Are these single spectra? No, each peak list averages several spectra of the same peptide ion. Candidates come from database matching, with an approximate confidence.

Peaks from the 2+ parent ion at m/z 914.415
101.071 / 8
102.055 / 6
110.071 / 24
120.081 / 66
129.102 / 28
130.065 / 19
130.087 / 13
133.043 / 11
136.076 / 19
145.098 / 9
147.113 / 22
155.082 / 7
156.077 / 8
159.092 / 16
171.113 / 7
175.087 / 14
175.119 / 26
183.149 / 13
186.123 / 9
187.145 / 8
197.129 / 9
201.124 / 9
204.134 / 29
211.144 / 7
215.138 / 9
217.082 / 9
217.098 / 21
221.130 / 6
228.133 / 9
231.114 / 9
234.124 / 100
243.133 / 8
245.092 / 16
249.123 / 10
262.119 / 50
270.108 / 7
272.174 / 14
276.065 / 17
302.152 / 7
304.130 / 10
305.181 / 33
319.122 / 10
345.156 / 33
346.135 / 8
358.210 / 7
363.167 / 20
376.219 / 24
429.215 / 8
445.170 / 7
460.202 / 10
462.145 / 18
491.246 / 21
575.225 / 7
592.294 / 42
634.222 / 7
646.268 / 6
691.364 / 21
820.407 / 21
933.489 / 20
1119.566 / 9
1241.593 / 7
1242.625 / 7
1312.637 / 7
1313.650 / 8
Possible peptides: {"NFTADC[Carbamidomethyl]WLEVTDATGK": "secure"}
Mods: carbamidomethylation on C6; Molecular formula: C79H118N20O28S; Bond coverage: 12 of 15; Protein match: Cytoskeleton protein RodZ (rodZ, P27434); Species: Escherichia coli
Peak labels: immonium E at 102.06; immonium F at 120.08; y1-H2O at 129.10; y1-NH3 at 130.09; immonium C(cam) at 133.04; y1 at 147.11; immonium W at 159.09; y2-H2O at 186.12; internal VT at 201.12; y2 at 204.13; internal LE-CO at 215.14; internal TD at 217.08; internal FT-CO at 221.13; internal FT-H2O at 231.11; a2 at 234.12; internal LE at 243.13; b2-NH3 at 245.09; internal FT at 249.12; b2 at 262.12; internal DC[Carbamidomethyl] at 276.07; y3 at 305.18; b3-H2O at 345.16; y4-H2O at 358.21; b3 at 363.17; y4 at 376.22; internal WLE at 429.22; internal C[Carbamidomethyl]WL at 460.20; internal DC[Carbamidomethyl]W at 462.15; y5 at 491.25; internal DC[Carbamidomethyl]WL at 575.23; y6 at 592.29; y7 at 691.36; y8 at 820.41; y9 at 933.49; y10 at 1119.57

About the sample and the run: The sample analysed here came from Escherichia coli. Fragmentation was carried out by HCD.